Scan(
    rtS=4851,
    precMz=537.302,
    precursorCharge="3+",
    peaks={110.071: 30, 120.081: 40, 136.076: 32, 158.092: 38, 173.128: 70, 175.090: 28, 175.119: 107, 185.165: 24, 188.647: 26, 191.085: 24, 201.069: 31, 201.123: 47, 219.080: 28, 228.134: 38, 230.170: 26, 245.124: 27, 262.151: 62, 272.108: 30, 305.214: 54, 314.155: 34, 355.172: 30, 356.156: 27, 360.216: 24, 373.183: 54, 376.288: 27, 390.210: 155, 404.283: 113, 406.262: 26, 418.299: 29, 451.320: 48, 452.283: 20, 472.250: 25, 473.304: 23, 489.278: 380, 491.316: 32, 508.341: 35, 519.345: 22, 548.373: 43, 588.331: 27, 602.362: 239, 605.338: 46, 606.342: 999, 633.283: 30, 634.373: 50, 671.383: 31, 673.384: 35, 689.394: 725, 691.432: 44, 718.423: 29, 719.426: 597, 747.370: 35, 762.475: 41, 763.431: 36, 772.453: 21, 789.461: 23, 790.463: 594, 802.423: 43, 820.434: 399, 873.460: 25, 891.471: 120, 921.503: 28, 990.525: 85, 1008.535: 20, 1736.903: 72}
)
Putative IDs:
1. (+304.21)-VSDLAMSLVQSR, secure, 99%
Modified residues: a TMTpro tag on the N-terminus | Elemental formula: C62[13C]7H121N17[15N]2O22S | Calculated monoisotopic mass: 1608.8830 Da | Intensity explained: 85% | Backbone bonds with an ion: 11 of 11 | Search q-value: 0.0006 | Measured neutral mass: 1608.884 Da | Specificity: one end was not made by the enzyme | Order not fixed by the main ion series: none
Fragment matches:
158.092,y1-17
173.128,int(SL-28)
175.119,y1
191.085,int(MS-28)
201.069,int(MS-18)
201.123,int(SL)
219.080,int(MS)
228.134,int(VQ)
245.124,y2-17
262.151,y2
305.214,whole tag
373.183,y3-17
376.288,a1
390.210,y3
404.283,b1
472.250,y4-17
473.304,b2-18
489.278,y4
491.316,b2
588.331,b3-18
602.362,y5
606.342,b3
671.383,y6-18
689.394,y6
691.432,a4
719.426,b4
772.453,b5-18
790.463,b5
802.423,y7-18
820.434,y7
873.460,y8-18
891.471,y8
921.503,b6
990.525,b7-18
1008.535,b7

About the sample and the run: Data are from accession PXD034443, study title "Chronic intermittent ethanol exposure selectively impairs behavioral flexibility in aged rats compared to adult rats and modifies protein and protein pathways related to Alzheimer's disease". Organism: Rattus norvegicus. Conditions of this sample: material: hippocampus; time: aged (70 weeks old at start); tmt mix: ethanol gavage and water gavage rats; fraction: 13. Proteins were cut into peptides with trypsin. MS instrument: Q Exactive HF.